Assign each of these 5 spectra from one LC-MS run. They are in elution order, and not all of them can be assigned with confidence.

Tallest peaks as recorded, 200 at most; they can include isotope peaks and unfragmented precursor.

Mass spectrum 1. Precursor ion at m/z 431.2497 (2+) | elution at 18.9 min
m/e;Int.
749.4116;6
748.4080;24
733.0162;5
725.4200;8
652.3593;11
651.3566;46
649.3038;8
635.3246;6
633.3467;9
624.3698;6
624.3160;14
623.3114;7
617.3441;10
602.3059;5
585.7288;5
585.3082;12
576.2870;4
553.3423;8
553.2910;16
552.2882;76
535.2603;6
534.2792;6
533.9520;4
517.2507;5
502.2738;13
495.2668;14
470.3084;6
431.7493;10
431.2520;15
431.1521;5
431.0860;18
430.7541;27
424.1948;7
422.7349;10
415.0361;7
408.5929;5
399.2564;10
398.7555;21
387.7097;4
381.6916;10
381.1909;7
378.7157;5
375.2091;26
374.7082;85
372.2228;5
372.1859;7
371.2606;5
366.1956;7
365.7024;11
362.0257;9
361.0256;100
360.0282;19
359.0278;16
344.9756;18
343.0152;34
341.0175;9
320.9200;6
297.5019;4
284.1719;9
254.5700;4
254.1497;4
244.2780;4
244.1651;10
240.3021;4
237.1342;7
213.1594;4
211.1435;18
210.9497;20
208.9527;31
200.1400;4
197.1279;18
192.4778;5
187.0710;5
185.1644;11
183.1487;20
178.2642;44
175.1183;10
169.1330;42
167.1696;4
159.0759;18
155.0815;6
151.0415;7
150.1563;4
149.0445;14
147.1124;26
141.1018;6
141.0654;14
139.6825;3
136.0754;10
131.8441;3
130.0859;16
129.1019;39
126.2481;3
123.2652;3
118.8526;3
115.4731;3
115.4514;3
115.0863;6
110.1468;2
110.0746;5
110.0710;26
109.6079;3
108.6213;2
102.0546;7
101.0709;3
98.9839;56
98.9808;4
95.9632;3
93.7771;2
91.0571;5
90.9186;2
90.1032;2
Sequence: LPVGPNHK [99%]
Peak assignments:
374.7082 → y7 2+
552.2882 → y5
651.3566 → y6
129.1019 → y1-H2O
110.0710 → imm H
375.2091 → y7 2+ 13C
147.1124 → y1
748.4080 → y7
183.1487 → a2
211.1435 → b2
130.0859 → y1-NH3
553.2910 → y5 13C
431.2520 → parent 2+
495.2668 → y4
652.3593 → y6 13C
422.7349 → parent-NH3 2+
431.7493 → parent 2+ 13C
284.1719 → y2
366.1956 → y7-NH3 2+
381.1909 → y3-NH3
535.2603 → y5-NH3
749.4116 → y7 13C
602.3059 → internal PVGPNH
254.1497 → internal PVG

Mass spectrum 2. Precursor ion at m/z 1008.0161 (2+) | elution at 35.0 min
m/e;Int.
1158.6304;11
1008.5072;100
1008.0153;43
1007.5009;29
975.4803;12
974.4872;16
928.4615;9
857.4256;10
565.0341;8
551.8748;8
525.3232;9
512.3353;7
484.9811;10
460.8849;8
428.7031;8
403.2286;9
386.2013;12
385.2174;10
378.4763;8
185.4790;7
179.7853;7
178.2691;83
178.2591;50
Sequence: VLEEEKEAINQETVQQK [90%]
Peak assignments:
1008.0153 → parent 2+
974.4872 → y8
386.2013 → y3-NH3
385.2174 → y3-H2O
857.4256 → b7
403.2286 → y3
928.4615 → b8

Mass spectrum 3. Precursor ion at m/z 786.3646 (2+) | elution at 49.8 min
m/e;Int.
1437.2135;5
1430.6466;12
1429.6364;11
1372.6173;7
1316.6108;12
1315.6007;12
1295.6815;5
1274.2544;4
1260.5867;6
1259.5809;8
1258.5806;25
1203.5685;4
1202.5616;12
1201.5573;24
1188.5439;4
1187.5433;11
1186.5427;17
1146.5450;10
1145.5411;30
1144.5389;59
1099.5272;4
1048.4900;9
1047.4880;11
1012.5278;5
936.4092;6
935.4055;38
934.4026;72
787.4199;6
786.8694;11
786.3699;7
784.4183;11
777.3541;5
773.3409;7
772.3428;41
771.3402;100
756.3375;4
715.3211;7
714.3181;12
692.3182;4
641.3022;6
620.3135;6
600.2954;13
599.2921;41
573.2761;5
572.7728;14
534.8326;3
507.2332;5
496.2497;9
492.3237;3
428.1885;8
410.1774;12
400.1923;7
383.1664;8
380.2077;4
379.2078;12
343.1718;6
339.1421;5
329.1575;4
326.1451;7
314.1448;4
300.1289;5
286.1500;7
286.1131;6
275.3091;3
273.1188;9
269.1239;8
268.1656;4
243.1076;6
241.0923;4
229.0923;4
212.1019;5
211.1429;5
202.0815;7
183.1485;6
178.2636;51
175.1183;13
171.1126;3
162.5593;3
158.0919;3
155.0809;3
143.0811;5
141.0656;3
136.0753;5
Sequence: AAGGGGGPLYGDGYGFR [99%]
Peak assignments:
771.3402 → y7
934.4026 → y8
1144.5389 → y10
599.2921 → y5
772.3428 → y7 13C
935.4055 → y8 13C
1145.5411 → y10 13C
1258.5806 → y12
1201.5573 → y11
572.7728 → y10 2+
600.2954 → y5 13C
175.1183 → y1
1430.6466 → y15 13C
1315.6007 → y13
1316.6108 → y13 13C
379.2078 → y3
410.1774 → b7-H2O
1202.5616 → y11 13C
714.3181 → y6
1047.4880 → y9
1429.6364 → y15
1146.5450 → y10 13C2
1048.4900 → y9 13C
1259.5809 → y12 13C
428.1885 → b7
269.1239 → internal GGGP
715.3211 → y6 13C
400.1923 → a7
773.3409 → y7 13C2
286.1500 → a5
1372.6173 → y14
1260.5867 → y12 13C2
620.3135 → b9-H2O
243.1076 → internal AGGG
183.1485 → internal PL-CO
936.4092 → y8 13C2
573.2761 → y10 2+ 13C
212.1019 → internal GGP
211.1429 → internal PL
777.3541 → parent-H2O 2+
143.0811 → b2
507.2332 → b8-H2O
136.0753 → imm Y
1203.5685 → y11 13C2
268.1656 → internal GPL
229.0923 → internal GGGG
380.2077 → y3 13C
314.1448 → b5
155.0809 → internal GP
158.0919 → y1-NH3

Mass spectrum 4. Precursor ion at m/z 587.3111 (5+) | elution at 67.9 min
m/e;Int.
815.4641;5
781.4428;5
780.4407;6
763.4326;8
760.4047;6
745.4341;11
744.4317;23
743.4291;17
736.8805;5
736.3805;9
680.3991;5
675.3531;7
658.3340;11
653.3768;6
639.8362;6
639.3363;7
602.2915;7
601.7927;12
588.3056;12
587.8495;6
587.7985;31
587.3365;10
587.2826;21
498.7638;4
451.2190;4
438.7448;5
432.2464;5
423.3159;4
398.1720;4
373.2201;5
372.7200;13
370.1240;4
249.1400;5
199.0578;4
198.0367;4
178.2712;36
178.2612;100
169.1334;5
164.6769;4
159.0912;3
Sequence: (-17.03)-QKHPDKDLEQLVGIANYYALLHQQK [60%]; or anything else [40%]
Peak assignments:
601.7927 → b10 2+
658.3340 → b11 2+
736.3805 → b13 2+
639.3363 → y10 2+
602.2915 → b10 2+ 13C
639.8362 → y10 2+ 13C
653.3768 → y5
736.8805 → b13 2+ 13C

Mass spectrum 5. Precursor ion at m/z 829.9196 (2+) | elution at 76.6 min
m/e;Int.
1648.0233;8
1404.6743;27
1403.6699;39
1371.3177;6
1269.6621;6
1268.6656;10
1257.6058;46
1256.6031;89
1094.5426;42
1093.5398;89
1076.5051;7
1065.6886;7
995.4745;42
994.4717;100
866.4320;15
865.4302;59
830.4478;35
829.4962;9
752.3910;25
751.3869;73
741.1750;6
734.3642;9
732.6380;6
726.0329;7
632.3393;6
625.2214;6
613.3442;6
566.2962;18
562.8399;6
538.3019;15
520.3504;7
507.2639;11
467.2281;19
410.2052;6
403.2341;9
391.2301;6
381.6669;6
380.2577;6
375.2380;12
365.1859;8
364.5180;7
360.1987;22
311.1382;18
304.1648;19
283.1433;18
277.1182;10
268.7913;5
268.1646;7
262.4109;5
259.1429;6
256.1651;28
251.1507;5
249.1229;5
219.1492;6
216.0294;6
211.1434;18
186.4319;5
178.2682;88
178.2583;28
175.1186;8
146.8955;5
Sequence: VGVFYVENPFFGQR [99%]
Peak assignments:
994.4717 → y8
1256.6031 → y10
1093.5398 → y9
751.3869 → y6
865.4302 → y7
1257.6058 → y10 13C
1094.5426 → y9 13C
995.4745 → y8 13C
1403.6699 → y11
256.1651 → b3
1404.6743 → y11 13C
752.3910 → y6 13C
360.1987 → y3
304.1648 → internal GVF
467.2281 → internal GVFY
566.2962 → b5
283.1433 → internal FY-CO
311.1382 → internal FY
538.3019 → a5
866.4320 → y7 13C
375.2380 → a4
507.2639 → y4
403.2341 → b4
734.3642 → y6-NH3
175.1186 → y1
1076.5051 → y9-NH3
410.2052 → internal VFY

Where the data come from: Baboons were injected in the striatum with small or large alpha-synuclein proteopathic seeds purified from Parkinson's disease brains to study prion-like spreading in primates. Proteomics of the putamen (local) and entorhinal cortex (distant) was performed to assess temporal and spatial responses to seed injection. Sample details: organism: Papio (baboon). The proteins were cleaved with trypsin. Instrument: Orbitrap Fusion Lumos (fragmentation by HCD).